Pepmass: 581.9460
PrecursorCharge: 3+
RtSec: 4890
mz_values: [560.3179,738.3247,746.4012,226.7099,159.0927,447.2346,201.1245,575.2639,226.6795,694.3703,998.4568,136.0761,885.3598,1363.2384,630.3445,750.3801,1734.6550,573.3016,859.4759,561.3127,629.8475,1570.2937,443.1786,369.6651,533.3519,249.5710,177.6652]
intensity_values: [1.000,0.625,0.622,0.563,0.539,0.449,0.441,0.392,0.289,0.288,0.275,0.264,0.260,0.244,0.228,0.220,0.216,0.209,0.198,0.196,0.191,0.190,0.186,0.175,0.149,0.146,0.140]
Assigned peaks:
- y4, 447.2346
- y5 +L, 560.3179
- y6 +W, 746.4012
- y7 +L, 859.4759
- b5, 575.2639
- b6 +Y, 738.3247
- b6++, 369.6651
- b7 +M[Oxidation], 885.3598
- b7++, 443.1786
- b8 +L, 998.4568
- imm Y, 136.0761
- imm W, 159.0927
Hits:
- RPM[Dioxidation]SAYM[Oxidation]LWLNASR - 0.35

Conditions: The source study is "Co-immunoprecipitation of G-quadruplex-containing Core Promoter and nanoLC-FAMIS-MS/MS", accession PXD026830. Material from Homo sapiens was analysed. Sample details: strain: HEK293T; material: nuclear extract; extract: pull-down with biotinylated G4-containing core promoter DNA; treatment: TMPyP4; dose: 20 µM. The proteins underwent trypsin digestion. Instrument: Orbitrap Exploris 480 (fragmentation by HCD).